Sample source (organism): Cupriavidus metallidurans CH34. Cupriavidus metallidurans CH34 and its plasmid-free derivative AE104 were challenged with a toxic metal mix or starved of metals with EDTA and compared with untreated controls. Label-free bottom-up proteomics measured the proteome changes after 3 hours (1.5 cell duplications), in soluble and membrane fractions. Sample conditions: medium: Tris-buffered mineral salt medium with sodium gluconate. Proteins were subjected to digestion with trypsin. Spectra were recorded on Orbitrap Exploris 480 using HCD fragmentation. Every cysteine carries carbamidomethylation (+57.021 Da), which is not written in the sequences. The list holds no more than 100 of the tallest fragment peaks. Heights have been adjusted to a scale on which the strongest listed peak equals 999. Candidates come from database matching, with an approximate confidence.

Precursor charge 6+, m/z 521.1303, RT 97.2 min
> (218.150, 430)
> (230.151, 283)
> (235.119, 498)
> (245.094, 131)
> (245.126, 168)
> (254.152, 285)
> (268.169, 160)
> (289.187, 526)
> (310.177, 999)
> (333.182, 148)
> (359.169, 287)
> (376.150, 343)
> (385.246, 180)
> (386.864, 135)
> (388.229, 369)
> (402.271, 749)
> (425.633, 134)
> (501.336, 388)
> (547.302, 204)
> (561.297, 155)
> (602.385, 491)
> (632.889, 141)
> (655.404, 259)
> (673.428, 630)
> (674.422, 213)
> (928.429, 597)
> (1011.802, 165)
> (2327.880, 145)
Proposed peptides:
- TKPHVNVGTIGHVDHGKTTLTAAIATVLAAK (about even)
Explained peaks:
ion	m/z
y2	218.150
y3	289.187
y4	402.271
y5	501.336
y6	602.385
y7	673.428
b2	230.151
y4-NH3	385.246
y7-H2O	655.404
b3-NH3	310.177
PH internal	235.119
PHVNV internal	547.302